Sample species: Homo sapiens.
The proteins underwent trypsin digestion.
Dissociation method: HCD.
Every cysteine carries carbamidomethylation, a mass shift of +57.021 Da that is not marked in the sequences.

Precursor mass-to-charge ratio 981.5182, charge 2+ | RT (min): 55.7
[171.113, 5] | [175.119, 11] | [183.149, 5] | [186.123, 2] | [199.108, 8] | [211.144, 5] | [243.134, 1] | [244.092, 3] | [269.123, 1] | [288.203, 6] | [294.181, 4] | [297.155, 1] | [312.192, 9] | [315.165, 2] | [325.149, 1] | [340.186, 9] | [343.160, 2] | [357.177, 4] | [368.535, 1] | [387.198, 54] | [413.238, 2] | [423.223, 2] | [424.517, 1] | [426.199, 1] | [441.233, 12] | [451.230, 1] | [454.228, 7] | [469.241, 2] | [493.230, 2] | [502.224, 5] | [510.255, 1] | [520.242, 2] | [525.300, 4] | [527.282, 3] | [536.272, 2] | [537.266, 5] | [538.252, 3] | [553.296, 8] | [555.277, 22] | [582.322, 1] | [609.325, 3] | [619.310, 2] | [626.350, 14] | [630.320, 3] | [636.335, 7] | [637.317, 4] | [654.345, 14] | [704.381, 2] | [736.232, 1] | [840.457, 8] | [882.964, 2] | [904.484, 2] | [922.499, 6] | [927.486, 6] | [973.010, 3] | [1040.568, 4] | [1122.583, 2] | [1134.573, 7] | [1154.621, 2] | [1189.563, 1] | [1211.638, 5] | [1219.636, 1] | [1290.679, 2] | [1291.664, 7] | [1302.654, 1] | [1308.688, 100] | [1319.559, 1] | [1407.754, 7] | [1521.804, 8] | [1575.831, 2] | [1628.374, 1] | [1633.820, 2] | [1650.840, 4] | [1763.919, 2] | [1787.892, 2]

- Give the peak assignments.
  {"175.119": "y1 +R", "387.198": "y3 +PD", "502.224": "y4 +D", "630.320": "y5 +K", "840.457": "y7 +PI", "927.486": "y8 +S", "1040.568": "y9 +L", "1154.621": "y10 +N", "1211.638": "y11 +G", "1308.688": "y12 +P", "1407.754": "y13 +V", "704.381": "y13^2", "1521.804": "y14 +N", "1650.840": "y15 +E", "1763.919": "y16 +L", "199.108": "b2 +TP", "312.192": "b3 +L", "441.233": "b4 +E", "555.277": "b5 +N", "654.345": "b6 +V", "1122.583": "b11", "1219.636": "b12 +P", "1575.831": "b15 +IKD", "1290.679": "y12-H2O", "1291.664": "y12-NH3", "1633.820": "y15-NH3", "294.181": "b3-H2O", "423.223": "b4-H2O", "537.266": "b5-H2O", "538.252": "b5-NH3", "636.335": "b6-H2O", "637.317": "b6-NH3", "171.113": "a2", "413.238": "a4", "527.282": "a5", "626.350": "a6", "973.010": "parent-NH3^2", "183.149": "int PL-CO", "211.144": "int PL", "243.134": "int LE", "244.092": "int EN", "269.123": "int PGN", "297.155": "int NLS-H2O", "315.165": "int NLS", "325.149": "int ENV-H2O", "340.186": "int PLE", "343.160": "int ENV", "357.177": "int LEN", "454.228": "int PLEN", "469.241": "int PGNLS", "553.296": "int PLENV"}

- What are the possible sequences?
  {"TPLENVPGNLSPIKDPDR": "confident"}

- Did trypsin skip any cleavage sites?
  1 altogether: after K14.

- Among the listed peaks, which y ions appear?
  y1, y3, y4, y5, y7, y8, y9, y10, y11, y12, y13, y14, y15 and y16.